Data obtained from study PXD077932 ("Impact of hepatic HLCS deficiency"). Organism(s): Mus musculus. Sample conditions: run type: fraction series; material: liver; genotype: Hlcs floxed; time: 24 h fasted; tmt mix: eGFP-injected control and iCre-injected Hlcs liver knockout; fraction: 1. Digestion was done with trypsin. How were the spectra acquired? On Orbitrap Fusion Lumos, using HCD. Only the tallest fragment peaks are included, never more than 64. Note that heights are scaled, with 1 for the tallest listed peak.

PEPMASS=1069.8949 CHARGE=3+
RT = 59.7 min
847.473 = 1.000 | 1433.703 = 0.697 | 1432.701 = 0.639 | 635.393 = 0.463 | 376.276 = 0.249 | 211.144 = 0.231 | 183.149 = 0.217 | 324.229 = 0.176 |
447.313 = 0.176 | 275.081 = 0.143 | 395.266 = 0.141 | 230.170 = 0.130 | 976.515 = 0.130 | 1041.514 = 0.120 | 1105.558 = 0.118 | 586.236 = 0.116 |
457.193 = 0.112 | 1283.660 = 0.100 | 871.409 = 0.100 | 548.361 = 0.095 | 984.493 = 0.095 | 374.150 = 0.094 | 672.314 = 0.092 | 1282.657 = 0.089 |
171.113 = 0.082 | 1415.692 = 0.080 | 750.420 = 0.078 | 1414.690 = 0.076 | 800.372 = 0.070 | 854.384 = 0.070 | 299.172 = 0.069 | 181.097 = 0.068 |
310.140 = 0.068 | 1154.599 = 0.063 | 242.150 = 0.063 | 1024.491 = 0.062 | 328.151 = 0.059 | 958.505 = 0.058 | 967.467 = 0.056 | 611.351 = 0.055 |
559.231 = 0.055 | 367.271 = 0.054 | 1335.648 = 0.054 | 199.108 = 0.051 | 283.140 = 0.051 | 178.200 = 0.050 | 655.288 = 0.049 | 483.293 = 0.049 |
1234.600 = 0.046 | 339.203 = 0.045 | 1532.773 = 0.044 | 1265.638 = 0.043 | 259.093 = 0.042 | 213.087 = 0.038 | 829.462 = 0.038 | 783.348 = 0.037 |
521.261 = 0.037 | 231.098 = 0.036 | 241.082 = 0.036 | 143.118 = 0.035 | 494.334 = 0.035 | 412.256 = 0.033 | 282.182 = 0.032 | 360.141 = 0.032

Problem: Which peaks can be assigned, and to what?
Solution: 376.28 y1 +K(tmt), 447.31 y2 +A, 548.36 y3 +T, 635.39 y4 +S, 750.42 y5 +D, 847.47 y6 +P, 976.52 y7 +E, 1105.56 y8 +E, 1234.60 y9 +E, 1335.65 y10 +T, 1432.70 y11 +P, 275.08 b2 +NC(cam), 374.15 b3 +V, 559.23 b5 +GQ, 672.31 b6 +L, 800.37 b7 +Q, 871.41 b8 +A, 984.49 b9 +L, 1041.51 b10 +G, 1154.60 b11 +L, 1282.66 b12 +Q, 829.46 y6-H2O, 958.51 y7-H2O, 1414.69 y11-H2O, 655.29 b6-NH3, 783.35 b7-NH3, 854.38 b8-NH3, 967.47 b9-NH3, 1024.49 b10-NH3, 1265.64 b12-NH3, 143.12 int. LG-CO, 171.11 int. LG, 181.10 int. PT-H2O, 183.15 int. PL-CO, 199.11 int. PT, 211.14 int. PL, 213.09 int. PD, 231.10 int. TE, 241.08 int. EE-H2O, 242.15 int. QL, 259.09 int. EE, 299.17 int. GQL, 310.14 int. PTE-H2O, 324.23 int. PLL, 328.15 int. PTE, 339.20 int. LQP, 360.14 int. TEE, 395.27 int. PLLA, 412.26 int. LGLQ, 457.19 int. PTEE, 494.33 int. PLLAV, 586.24 int. PTEEE, 230.17 whole tag, 1283.66 b12 isotope, 1415.69 y11-H2O isotope, 1433.70 y11 isotope

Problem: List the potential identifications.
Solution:
- NC(cam)VGQLQALGLQPLLAVPTEEEPDSTAK(tmt) - near certain

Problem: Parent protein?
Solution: Hydroxyproline dehydrogenase (Prodh2, Q8VCZ9), residues 95 to 122.

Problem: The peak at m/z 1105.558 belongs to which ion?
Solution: Ion y8 is the peak at m/z 1105.558: the last 8 residues (EEPDSTAK), charge 1+.

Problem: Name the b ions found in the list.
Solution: b2, b3, b5, b6, b7, b8, b9, b10, b11 and b12.

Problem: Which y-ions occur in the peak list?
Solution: y1, y2, y3, y4, y5, y6, y7, y8, y9, y10 and y11.